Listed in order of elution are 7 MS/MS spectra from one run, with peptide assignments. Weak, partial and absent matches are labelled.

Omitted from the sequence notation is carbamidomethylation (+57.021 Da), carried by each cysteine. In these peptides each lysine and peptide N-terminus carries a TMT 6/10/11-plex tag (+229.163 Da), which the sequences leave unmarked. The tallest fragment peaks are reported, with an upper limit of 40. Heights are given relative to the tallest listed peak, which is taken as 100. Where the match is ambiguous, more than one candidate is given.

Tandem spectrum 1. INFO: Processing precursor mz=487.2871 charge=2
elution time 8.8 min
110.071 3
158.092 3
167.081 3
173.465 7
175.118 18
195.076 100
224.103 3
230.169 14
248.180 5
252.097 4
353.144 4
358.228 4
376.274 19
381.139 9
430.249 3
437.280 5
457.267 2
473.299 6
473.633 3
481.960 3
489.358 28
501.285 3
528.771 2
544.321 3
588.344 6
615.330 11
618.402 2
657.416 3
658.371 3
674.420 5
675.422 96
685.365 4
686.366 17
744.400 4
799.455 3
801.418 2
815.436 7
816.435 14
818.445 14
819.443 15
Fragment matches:
- y1, 175.118
- b5, 686.366
- cleaved tag, 230.169
- b4, 615.330
- a3, 473.299
- a5, 658.371
- b6, 799.455
- y1-NH3, 158.092
- y5, 544.321
- b2, 430.249
- b3, 501.285
Top candidate: AEANAIR - 0.70

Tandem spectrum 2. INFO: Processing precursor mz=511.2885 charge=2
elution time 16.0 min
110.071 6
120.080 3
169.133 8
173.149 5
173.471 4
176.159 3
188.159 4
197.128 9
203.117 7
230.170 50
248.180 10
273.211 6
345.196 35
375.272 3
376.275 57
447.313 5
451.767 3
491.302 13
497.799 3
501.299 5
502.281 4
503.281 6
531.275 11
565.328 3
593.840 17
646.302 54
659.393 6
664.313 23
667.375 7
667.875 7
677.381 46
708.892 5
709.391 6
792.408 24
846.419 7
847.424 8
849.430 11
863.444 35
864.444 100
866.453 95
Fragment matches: nothing assigned
Top candidate: unidentified

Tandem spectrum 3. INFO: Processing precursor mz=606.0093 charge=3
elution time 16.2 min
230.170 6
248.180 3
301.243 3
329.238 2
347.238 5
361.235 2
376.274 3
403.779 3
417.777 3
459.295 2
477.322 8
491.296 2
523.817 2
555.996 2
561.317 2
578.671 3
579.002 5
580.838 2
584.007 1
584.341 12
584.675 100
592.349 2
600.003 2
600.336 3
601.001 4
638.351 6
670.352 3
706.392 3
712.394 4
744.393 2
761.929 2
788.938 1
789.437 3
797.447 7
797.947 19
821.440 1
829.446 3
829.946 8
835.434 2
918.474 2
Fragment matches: nothing assigned
Top candidate: unknown

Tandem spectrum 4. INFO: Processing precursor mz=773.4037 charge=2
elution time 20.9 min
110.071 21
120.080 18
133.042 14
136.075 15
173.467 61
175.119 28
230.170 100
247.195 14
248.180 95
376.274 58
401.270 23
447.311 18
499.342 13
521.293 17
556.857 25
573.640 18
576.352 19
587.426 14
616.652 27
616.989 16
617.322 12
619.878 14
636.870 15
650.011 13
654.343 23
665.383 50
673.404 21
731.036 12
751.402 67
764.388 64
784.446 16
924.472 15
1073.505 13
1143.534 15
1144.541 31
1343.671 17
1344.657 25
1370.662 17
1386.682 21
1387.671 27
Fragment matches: nothing assigned
Top candidate: no reliable match

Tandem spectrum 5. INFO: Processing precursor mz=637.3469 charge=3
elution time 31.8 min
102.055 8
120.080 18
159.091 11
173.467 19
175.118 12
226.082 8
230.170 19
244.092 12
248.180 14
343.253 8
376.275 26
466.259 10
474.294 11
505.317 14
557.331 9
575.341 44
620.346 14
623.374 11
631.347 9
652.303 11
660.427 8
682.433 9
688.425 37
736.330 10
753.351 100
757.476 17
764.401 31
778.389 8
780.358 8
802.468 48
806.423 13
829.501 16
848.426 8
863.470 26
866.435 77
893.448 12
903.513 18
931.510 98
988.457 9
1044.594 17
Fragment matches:
- b4, 764.401
- y1, 376.275
- b5, 863.470
- cleaved tag, 230.170
- y3, 620.346
- y2, 505.317
- y4, 806.423
- Imm-W, 159.091
- parent-H2O^3, 631.347
- Imm-E, 102.055
Top candidate: ELYEVIQWDEK - 0.90
Likely also present: LMTINEIINGTAYAR/3 at m/z 637.02, with y1 175.118, b2 474.294, b3 575.341, b4 688.425, b5 802.468, b6 931.510, b7 1044.594

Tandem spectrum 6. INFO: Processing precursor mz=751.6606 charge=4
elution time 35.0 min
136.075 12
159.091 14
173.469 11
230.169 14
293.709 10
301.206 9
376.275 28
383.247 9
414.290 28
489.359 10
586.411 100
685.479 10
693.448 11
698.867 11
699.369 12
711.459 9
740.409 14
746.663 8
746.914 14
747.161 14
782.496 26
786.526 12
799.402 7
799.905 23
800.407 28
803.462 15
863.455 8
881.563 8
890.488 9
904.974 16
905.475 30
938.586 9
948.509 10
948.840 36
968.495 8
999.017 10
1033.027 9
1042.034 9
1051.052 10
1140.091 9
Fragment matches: nothing assigned
Top candidate: no confident match

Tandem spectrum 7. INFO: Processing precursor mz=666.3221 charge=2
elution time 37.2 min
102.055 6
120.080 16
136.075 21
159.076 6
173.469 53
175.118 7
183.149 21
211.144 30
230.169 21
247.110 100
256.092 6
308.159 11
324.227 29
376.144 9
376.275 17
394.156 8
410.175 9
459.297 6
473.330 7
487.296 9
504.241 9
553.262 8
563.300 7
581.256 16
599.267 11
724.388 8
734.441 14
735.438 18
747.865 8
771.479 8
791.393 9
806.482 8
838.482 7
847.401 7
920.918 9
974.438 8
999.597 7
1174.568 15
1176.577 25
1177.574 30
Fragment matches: nothing assigned
Top candidate: no peptide assigned

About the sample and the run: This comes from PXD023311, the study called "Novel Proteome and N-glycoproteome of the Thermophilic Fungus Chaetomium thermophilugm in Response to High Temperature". In terms of species, the sample is from Thermochaetoides thermophila. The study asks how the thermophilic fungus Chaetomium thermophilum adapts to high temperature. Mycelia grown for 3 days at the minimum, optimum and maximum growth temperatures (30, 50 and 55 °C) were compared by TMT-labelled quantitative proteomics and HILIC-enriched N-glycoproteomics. Recorded for this sample: strain: CGMCC 3.17990; material: mycelium; medium: CCM medium; time: 3 days growth; temperature: 30, 50 and 55 °C mixed in one TMT set; fraction: 10. Proteolysis: trypsin. Acquisition: HCD on Q Exactive Plus.